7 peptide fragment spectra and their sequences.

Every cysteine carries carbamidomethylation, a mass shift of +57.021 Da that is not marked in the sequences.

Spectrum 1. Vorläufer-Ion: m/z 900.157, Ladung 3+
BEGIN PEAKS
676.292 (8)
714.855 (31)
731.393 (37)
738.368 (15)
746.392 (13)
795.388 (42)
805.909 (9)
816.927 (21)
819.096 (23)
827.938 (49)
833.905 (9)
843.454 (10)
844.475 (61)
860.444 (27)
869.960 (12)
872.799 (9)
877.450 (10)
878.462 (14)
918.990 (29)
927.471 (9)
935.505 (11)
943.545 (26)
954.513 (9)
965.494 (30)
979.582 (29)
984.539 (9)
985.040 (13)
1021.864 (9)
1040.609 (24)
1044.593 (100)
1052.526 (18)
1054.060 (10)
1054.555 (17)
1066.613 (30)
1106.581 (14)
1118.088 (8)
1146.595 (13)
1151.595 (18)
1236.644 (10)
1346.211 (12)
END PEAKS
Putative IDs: {"LIPVLNDTLSPYDNVTVINEDILK": 0.90}
Fragment ions:
731.39  y(6)
816.93  y(14)^2
844.48  y(7)
860.44  y(15)^2
943.55  y(8)
979.58  b(9)
1044.59  y(9)
1066.61  b(10)
1236.64  y(22)^2

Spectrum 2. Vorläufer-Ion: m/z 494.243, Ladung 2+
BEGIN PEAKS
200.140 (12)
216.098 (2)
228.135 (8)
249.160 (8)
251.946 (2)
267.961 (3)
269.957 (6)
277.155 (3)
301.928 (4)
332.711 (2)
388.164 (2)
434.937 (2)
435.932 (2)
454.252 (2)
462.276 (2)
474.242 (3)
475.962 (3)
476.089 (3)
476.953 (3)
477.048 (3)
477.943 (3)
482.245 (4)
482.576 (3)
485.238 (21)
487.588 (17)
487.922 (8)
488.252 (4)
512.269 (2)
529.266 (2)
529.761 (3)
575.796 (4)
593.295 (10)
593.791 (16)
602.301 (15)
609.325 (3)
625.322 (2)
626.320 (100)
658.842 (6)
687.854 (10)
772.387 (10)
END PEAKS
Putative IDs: {"NTYAVEYK": 0.90}
Fragment ions:
216.10  b(2)
485.24  parent-H2O^2
609.33  y(5)
772.39  y(6)

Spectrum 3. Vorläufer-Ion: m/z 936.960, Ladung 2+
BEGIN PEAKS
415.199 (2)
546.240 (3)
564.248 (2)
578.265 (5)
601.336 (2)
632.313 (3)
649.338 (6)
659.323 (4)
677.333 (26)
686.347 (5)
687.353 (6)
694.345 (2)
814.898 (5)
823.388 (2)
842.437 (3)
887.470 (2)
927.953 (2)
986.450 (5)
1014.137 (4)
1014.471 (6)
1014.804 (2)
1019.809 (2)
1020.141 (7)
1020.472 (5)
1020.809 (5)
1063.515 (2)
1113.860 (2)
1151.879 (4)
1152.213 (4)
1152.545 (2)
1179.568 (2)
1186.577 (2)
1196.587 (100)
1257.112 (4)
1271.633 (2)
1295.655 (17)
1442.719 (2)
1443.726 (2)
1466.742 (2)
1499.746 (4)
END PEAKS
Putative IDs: {"MLEGFVPIYESTVMEK": 0.99}
Fragment ions:
578.27  b(5)
649.34  a(6)
659.32  b(6)-H2O
677.33  b(6)
694.35  y(6)
814.90  y(14)^2
823.39  y(7)
887.47  b(8)
927.95  parent-H2O^2
986.45  y(8)
1179.57  b(10)
1196.59  y(10)
1295.66  y(11)
1442.72  y(12)
1443.73  y(12) iso1
1499.75  y(13)

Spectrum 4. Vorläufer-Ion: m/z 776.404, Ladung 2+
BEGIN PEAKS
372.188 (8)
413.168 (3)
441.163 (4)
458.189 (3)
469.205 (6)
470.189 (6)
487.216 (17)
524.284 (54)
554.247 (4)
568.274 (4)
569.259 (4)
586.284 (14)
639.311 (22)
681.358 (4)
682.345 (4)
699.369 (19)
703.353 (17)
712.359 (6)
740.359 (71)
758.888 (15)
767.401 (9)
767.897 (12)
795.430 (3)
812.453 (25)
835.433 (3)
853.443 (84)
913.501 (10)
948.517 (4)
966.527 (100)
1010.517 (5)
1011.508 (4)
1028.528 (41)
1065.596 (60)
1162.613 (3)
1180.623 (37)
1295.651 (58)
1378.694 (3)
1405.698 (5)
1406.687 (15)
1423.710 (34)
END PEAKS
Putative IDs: {"KQDDVLLTDTTFR": 0.99}
Fragment ions:
372.19  b(3)
458.19  int QDDV
469.21  b(4)-H2O
470.19  b(4)-NH3
487.22  b(4)
524.28  y(4)
568.27  b(5)-H2O
569.26  b(5)-NH3
586.28  b(5)
639.31  y(5)
681.36  b(6)-H2O
682.35  b(6)-NH3
699.37  b(6)
703.35  y(12)-H2O^2
712.36  y(12)^2
740.36  y(6)
767.40  parent-H2O^2
767.90  parent-NH3^2
795.43  b(7)-NH3
812.45  b(7)
835.43  y(7)-H2O
853.44  y(7)
913.50  b(8)
948.52  y(8)-H2O
966.53  y(8)
1010.52  b(9)-H2O
1011.51  b(9)-NH3
1028.53  b(9)
1065.60  y(9)
1162.61  y(10)-H2O
1180.62  y(10)
1295.65  y(11)
1405.70  y(12)-H2O
1406.69  y(12)-NH3
1423.71  y(12)

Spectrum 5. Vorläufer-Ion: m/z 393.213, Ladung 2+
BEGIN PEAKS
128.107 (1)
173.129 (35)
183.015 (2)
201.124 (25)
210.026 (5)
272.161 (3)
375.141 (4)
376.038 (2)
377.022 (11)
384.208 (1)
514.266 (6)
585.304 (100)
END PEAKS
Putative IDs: {"SIAGYFK": 0.90}
Fragment ions:
173.13  a(2)
201.12  b(2)
272.16  b(3)
384.21  parent-H2O^2
514.27  y(4)
585.30  y(5)

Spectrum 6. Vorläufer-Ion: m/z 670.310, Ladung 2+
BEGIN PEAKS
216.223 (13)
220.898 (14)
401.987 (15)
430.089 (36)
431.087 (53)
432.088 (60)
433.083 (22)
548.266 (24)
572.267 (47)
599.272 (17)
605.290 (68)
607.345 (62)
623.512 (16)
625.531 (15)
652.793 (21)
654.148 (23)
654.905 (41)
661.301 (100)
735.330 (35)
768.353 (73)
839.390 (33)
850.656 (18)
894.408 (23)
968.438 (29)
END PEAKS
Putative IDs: {"AASAAEAYGTDNAK": 0.90}
Fragment ions:
548.27  y(5)
572.27  b(7)
599.27  y(12)^2
605.29  y(6)
661.30  parent-H2O^2
735.33  b(8)
768.35  y(7)
839.39  y(8)
968.44  y(9)

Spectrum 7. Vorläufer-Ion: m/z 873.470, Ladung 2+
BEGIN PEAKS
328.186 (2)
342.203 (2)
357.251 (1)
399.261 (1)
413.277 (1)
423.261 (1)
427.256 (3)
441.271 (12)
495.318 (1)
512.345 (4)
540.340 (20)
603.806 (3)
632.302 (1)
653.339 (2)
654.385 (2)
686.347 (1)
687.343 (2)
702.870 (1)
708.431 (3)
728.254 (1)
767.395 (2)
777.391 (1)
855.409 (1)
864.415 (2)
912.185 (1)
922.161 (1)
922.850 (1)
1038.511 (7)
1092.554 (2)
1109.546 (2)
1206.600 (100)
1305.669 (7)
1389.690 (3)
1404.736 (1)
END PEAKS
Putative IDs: {"IVEVVPAPDGDPEAPLK": 0.99}
Fragment ions:
328.19  int VEV
342.20  b(3)
357.25  y(3)
413.28  a(4)
423.26  b(4)-H2O
427.26  int VEVV
441.27  b(4)
512.35  a(5)
540.34  b(5)
603.81  y(12)^2
653.34  y(13)^2
654.39  y(6)
702.87  y(14)^2
708.43  b(7)
767.40  y(15)^2
1038.51  y(10)
1092.55  b(11)
1109.55  y(11)
1206.60  y(12)
1305.67  y(13)
1389.69  b(14)
1404.74  y(14)

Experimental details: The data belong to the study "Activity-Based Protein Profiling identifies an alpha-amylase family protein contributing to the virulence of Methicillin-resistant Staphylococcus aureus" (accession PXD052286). The sample was obtained from Staphylococcus aureus. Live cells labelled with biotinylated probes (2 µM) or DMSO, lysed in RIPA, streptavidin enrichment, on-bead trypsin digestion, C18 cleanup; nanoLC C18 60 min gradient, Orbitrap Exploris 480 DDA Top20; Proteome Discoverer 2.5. Conditions of this sample: strain: USA300 JE2; material: cells; medium: tryptic soy agar with 100 mM MgCl2; time: 24 h growth; extract: streptavidin enrichment of probe-labelled proteins. Proteolytic enzyme: trypsin. Fragmentation = CID.